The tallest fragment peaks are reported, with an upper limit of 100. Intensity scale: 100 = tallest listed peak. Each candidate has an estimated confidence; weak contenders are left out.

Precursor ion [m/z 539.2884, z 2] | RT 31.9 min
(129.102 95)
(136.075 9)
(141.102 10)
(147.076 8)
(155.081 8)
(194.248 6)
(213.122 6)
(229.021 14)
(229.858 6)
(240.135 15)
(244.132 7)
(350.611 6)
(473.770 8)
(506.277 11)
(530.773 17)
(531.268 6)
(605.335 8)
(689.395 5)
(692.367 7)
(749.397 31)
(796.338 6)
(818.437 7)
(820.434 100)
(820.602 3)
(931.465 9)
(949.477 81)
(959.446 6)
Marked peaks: 506.277 (y4), 605.335 (y5 +V), 692.367 (y6 +S), 749.397 (y7 +G), 820.434 (y8 +A), 949.477 (y9 +E), 931.465 (y9-H2O), 240.135 (b2-H2O), 530.773 (prec-NH3²⁺)
Best candidate: KEAGSVSLRM (almost certain)
PTMs: none; Formula: C44H80N14O15S; Monoisotopic mass: 1076.5648 Da; Precursor error: -2.4 ppm; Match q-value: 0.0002; Protein: Spectrin alpha chain, non-erythrocytic 1 (SPTAN1, Q13813); Order taken from the database: S7-M10

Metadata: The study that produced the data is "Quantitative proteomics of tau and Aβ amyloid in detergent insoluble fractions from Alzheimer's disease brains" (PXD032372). Taxonomy: Homo sapiens. 1% sarkosyl extraction of frontal cortex, 100,000g pellet, trypsin or Lys-N digestion, stable isotope labelled standards, label-free LC-MS/MS on Orbitrap. Recorded for this sample: material: frontal cortex; clinical group: Alzheimer's disease. Proteins were cut into peptides with Lys-N. The mass spectrometer used was Orbitrap Eclipse, with HCD as the fragmentation method.